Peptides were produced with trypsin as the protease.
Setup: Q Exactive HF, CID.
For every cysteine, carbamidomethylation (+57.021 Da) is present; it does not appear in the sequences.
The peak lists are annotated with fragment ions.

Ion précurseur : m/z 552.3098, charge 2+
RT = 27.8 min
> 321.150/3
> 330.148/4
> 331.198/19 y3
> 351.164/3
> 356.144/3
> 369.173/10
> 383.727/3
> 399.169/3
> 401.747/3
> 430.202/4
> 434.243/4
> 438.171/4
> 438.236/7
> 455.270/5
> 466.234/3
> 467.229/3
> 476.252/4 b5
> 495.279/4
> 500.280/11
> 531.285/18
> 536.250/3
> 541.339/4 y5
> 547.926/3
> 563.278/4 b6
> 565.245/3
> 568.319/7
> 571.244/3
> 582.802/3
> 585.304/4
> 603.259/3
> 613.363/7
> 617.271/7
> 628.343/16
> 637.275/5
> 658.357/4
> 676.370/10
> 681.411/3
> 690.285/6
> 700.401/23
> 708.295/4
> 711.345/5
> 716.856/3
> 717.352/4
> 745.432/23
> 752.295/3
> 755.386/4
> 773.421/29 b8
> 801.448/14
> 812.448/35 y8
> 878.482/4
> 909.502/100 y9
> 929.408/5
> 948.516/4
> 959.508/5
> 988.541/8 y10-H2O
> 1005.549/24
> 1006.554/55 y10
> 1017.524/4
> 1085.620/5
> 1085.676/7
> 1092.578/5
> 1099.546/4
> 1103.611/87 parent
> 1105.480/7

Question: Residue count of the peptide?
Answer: A total of 11 residues.

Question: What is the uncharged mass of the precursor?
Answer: Take the m/z, subtract 1.00728, multiply what remains by 2, and you get 1102.605 Da.

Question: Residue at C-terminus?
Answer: K (lysine).

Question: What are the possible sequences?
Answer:
1. PPPPSSPLPSK - 99%

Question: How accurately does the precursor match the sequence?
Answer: Taking 552.3084 as the calculated m/z, the error equals +2.5 ppm.

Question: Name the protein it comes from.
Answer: Ubiquitin-associated protein 2-like (Ubap2l, Q80X50), residues 469 to 479 (not unique: other genes encoding it, 1).

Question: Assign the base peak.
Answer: The signal at m/z 909.502 is annotated y9: the last 9 residues (PPSSPLPSK), charge 1+.

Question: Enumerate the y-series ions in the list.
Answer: y3, y5, y8, y9 and y10.